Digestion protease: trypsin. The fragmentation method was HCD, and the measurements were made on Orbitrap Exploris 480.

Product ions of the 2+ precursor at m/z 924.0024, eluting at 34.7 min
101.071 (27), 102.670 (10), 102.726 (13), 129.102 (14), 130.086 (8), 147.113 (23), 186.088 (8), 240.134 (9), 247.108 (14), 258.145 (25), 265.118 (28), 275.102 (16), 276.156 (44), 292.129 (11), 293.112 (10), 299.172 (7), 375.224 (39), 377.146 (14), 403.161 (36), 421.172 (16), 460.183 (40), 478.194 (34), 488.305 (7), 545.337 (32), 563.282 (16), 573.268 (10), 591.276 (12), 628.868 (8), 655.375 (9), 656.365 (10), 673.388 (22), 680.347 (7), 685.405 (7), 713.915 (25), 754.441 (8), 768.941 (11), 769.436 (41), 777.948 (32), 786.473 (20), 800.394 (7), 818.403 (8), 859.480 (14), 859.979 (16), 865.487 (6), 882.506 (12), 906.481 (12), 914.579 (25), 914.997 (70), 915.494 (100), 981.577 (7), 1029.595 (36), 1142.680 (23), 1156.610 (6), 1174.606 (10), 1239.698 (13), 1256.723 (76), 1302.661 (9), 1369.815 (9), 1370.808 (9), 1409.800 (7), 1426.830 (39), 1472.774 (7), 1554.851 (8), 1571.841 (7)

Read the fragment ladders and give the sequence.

For the precursor at m/z 924.0024 in charge state 2+, the neutral mass is 1845.990 Da.

y ladder (C-terminus first), start = water + proton (19.018):
y1 147.113: +128.095 = K
y2 276.156: +129.043 = E
y3 375.224: +99.068 = V
y4 488.305: +113.081 = L/I
y5 545.337: +57.032 = G
y6 673.388: +128.051 = Q
y7 786.473: +113.085 = L/I
y8 914.579: +128.106 = K
y9 1029.595: +115.016 = D
y10 1142.680: +113.085 = L/I
y11 1256.723: +114.043 = N
y12 1369.815: +113.092 = L/I
y13 1426.830: +57.015 = G
Step from the final y ion to the whole peptide (MH+): 420.17 = a gap of unknown composition

The b ladder begins at 1.007 (a proton) and is read from the N-terminus:
b2 293.112: +292.105 = a gap, perhaps E + Y
b3 421.172: +128.060 = Q
b4 478.194: +57.022 = G
b5 591.276: +113.082 = L/I
b7 818.403: +227.127 = a gap, perhaps A + R, or L/I + N, or Q + V
b 1174.606: +356.203 = a gap of unknown composition
b 1302.661: +128.055 = Q
b 1472.774: +170.113 = a gap, perhaps A + V, or G + L/I
b 1571.841: +99.067 = V
From: last b ion; to: whole peptide (MH+ - H2O); difference: 257.15 = a gap, perhaps E + K, or R + T

Combined: [292.105]QGLNLDKLQGLVEK. These steps give only the mass of each gap. L = Leu or Ile.

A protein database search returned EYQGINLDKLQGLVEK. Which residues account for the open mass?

292.105 Da is EY, whose residues add up to 292.106.
The whole peptide comes to 1845.984 Da, against 1845.990 measured.

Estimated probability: 99%
Fragment ions:
prec-NH3^2+	915.494
y11	1256.723
prec-H2O^2+	914.997
y2	276.156
y7-NH3	769.436
b4-H2O	460.183
y13	1426.830
y3	375.224
y9	1029.595
b3-H2O	403.161
b4	478.194
y14^2+	777.948
y5	545.337
a2	265.118
imm. Q	101.071
y2-H2O	258.145
y8	914.579
y13^2+	713.915
y10	1142.680
y1	147.113
y6	673.388
y7	786.473
b3	421.172
a5	563.282
b2-H2O	275.102
y15^2+ isotope	859.979
y1-H2O	129.102
y15^2+	859.480
y11-NH3	1239.698
b5	591.276
y14-H2O^2+	768.941
internal-YQ	292.129
b2	293.112
b10	1174.606
b5-H2O	573.268
y6-NH3	656.365
y6-H2O	655.375
y12 isotope	1370.808
y12	1369.815
b11	1302.661
b7	818.403
y11^2+	628.868
internal-QG	186.088
y1-NH3	130.086
b13	1472.774
internal-QGI	299.172
y4	488.305
b14	1571.841
b7-H2O	800.394
y12^2+	685.405
b12^2+	680.347
y13-NH3	1409.800
b10-H2O	1156.610